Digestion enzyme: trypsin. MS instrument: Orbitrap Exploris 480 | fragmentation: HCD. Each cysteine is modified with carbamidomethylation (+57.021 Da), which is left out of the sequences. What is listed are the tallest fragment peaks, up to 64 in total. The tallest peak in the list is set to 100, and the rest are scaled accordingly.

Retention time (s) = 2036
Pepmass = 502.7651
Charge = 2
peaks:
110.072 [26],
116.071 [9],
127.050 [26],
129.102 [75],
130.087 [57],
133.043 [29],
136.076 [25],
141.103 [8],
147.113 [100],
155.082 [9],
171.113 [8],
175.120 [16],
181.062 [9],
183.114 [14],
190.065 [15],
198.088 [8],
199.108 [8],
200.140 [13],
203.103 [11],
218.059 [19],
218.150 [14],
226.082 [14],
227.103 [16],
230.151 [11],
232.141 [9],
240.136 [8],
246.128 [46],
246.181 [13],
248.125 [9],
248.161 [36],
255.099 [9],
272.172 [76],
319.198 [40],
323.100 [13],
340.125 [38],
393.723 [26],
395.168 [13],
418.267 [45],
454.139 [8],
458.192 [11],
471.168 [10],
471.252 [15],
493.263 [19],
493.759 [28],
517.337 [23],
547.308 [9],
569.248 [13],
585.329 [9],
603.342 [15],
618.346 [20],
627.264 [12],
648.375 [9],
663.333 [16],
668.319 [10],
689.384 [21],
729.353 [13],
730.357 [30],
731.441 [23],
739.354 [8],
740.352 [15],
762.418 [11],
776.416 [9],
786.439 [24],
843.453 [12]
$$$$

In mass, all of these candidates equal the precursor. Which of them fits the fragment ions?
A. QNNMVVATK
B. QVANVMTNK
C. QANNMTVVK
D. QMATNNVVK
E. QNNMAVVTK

The peptide is QNNMVVATK (A).

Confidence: 99%
Explained peaks: y1-18 at 129.102; y1-17 at 130.087; y1 at 147.113; b2-17 at 226.082; y2-18 at 230.151; y2 at 248.161; y3 at 319.198; b3-17 at 340.125; y4 at 418.267; b4-17 at 471.168; precursor-18^2 at 493.759; y5 at 517.337; b5-18 at 569.248; y6 at 648.375; b6-18 at 668.319; b7-18 at 739.354; y7 at 762.418